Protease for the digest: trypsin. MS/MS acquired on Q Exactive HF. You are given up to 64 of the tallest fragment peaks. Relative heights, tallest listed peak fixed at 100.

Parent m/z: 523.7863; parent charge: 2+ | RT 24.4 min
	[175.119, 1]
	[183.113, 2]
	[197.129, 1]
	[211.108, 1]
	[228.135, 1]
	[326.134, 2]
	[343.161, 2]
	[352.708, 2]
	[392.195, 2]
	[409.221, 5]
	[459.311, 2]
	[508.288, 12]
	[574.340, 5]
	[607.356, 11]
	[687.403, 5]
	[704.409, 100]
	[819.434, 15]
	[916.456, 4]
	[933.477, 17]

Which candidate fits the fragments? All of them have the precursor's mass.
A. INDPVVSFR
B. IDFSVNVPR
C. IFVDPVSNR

Option A, INDPVVSFR. Tally of matched b and y ions: 10 for A, 2 for B and 2 for C.

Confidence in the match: high
Fragment matches: 175.119 = y1 | 197.129 = internal PV | 211.108 = b2-NH3 | 228.135 = b2 | 326.134 = b3-NH3 | 343.161 = b3 | 352.708 = y6 2+ | 392.195 = y3-NH3 | 409.221 = y3 | 508.288 = y4 | 607.356 = y5 | 704.409 = y6 | 819.434 = y7 | 916.456 = y8-NH3 | 933.477 = y8